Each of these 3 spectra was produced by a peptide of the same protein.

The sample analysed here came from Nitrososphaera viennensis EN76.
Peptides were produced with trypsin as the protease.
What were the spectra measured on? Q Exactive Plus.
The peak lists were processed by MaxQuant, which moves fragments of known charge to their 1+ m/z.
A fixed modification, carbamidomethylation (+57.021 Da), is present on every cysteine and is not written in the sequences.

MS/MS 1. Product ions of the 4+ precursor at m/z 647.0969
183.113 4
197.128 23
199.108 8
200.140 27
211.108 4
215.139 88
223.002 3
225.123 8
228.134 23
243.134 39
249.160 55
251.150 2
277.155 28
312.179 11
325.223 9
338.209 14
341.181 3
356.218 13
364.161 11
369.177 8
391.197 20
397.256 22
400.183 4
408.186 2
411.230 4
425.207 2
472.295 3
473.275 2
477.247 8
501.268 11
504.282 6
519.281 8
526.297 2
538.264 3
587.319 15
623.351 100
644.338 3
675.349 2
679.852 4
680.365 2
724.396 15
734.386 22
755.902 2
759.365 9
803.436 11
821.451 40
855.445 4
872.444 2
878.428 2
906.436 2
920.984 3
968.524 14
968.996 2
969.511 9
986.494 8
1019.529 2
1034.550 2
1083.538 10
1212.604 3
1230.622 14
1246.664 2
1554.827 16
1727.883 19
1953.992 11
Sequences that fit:
1. EIIYLNIGDPVKFDFPTPEHIK - near certain
Peak identities:
  397.256 y3
  526.297 y4
  623.351 y5
  312.179 y5²⁺
  724.396 y6
  821.451 y7
  411.230 y7²⁺
  968.524 y8
  1083.538 y9
  1230.622 y10
  679.852 y11²⁺
  1554.827 y13
  1953.992 y17
  243.134 b2
  356.218 b3
  519.281 b4
  803.436 y7-H2O
  1212.604 y10-H2O
  968.996 y17-NH3²⁺
  225.123 b2-H2O
  338.209 b3-H2O
  501.268 b4-H2O
  215.139 a2
  197.128 internal-PV
  199.108 internal-PT
  200.140 internal-LN-CO
  228.134 internal-LN
  249.160 internal-IY-CO
  251.150 internal-HI
  277.155 internal-IY
  325.223 internal-PVK
  364.161 internal-PEH
  369.177 internal-GDPV
  391.197 internal-YLN
  400.183 internal-NIGD
  477.247 internal-PEHI
  504.282 internal-IYLN
  538.264 internal-KFDF
  587.319 internal-PVKFD
  675.349 internal-PTPEHI
  734.386 internal-PVKFDF

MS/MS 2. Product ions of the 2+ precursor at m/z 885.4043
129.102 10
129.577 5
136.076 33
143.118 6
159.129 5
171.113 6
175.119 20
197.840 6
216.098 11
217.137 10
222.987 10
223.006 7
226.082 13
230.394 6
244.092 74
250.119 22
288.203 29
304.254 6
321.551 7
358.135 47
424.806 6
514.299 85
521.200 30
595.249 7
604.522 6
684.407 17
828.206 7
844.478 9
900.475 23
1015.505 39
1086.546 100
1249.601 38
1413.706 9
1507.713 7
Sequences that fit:
1. NENYYADSEGLPELR - near certain
Peak identities:
  175.119 y1
  288.203 y2
  514.299 y4
  684.407 y6
  900.475 y8
  1015.505 y9
  1086.546 y10
  1249.601 y11
  244.092 b2
  358.135 b3
  521.200 b4
  226.082 b2-H2O
  216.098 a2
  143.118 internal-GL-CO
  171.113 internal-GL
  136.076 Imm-Y

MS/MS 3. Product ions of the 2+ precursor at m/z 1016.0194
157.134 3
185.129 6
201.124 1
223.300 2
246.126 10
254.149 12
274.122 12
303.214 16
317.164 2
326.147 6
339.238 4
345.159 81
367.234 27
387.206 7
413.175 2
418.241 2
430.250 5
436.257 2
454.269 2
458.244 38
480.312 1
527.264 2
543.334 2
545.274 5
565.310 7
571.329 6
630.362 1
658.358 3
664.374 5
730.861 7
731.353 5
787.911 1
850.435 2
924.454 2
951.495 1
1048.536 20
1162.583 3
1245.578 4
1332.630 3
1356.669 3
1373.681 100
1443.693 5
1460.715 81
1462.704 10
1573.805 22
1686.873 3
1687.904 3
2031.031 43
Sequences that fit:
1. ALCIISPNNPTGEVFDRK - near certain
Peak identities:
  303.214 y2
  418.241 y3
  565.310 y4
  664.374 y5
  850.435 y7
  951.495 y8
  1048.536 y9
  1162.583 y10
  1373.681 y12
  1460.715 y13
  730.861 y13²⁺
  1573.805 y14
  1686.873 y15
  185.129 b2
  345.159 b3
  458.244 b4
  571.329 b5
  658.358 b6
  1356.669 y12-NH3
  1443.693 y13-NH3
  157.134 a2
  317.164 a3
  430.250 a4
  543.334 a5
  630.362 a6
  2031.031 precursor
  201.124 internal-IS
  246.126 internal-LC-CO
  274.122 internal-LC
  326.147 internal-PNN
  387.206 internal-LCI
  413.175 internal-SPNN

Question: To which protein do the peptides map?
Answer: Aminotransferase (NVIE_027470, A0A060HKI3).

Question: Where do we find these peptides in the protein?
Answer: EIIYLNIGDPVKFDFPTPEHIK (30-51), NENYYADSEGLPELR (61-75), ALCIISPNNPTGEVFDRK (165-182).

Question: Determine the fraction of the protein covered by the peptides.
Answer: 14%, that is 55 of 391 residues.